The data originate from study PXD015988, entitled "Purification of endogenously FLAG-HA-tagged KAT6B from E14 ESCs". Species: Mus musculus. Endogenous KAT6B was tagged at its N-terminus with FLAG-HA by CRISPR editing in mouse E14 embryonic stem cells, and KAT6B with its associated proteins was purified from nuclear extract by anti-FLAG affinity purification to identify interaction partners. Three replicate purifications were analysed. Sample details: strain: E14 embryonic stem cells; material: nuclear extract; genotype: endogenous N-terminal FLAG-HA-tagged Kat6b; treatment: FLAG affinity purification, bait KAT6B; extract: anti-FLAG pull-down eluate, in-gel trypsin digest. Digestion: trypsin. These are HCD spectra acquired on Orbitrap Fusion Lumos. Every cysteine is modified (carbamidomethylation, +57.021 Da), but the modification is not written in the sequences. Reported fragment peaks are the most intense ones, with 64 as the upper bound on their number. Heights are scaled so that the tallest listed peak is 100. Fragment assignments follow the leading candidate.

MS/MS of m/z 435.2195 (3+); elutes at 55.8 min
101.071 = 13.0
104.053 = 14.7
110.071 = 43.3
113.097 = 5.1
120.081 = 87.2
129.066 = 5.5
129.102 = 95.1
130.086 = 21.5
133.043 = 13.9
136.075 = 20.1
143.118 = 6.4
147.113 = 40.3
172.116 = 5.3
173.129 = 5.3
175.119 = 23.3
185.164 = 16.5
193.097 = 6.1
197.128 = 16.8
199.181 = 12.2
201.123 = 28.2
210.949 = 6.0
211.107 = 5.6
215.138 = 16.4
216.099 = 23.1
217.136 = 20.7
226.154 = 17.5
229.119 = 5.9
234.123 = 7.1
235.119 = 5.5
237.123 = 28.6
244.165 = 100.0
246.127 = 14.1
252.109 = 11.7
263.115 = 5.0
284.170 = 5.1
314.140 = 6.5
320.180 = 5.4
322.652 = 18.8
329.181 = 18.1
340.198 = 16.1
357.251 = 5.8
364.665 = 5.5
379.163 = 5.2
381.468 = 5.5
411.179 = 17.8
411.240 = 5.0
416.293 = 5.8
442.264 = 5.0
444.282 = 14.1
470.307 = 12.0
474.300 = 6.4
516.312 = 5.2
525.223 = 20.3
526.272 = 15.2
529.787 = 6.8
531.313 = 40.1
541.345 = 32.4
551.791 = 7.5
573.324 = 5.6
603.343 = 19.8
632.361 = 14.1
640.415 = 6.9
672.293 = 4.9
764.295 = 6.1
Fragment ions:
110.071 imm(H)
120.081 imm(F)
129.102 y1-H2O
130.086 y1-NH3
133.043 a1
147.113 y1
173.129 int SL-CO
201.123 int SL
226.154 y2-H2O
244.165 y2
246.127 a2
252.109 int HN
263.115 b4++
357.251 y3
411.179 b3
444.282 y4
525.223 b4
531.313 y5
632.361 y6
672.293 b5
Candidates: {"CLHNFTSSLPK": 0.99}
Modifications: only the fixed ones
Elemental formula: C57H90N16O17S
Error: -1.8 ppm
Matched intensity: 55%
Backbone bonds with an ion: 8 of 10
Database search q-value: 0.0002
Species: Mus musculus
Neutral mass: 1302.637 Da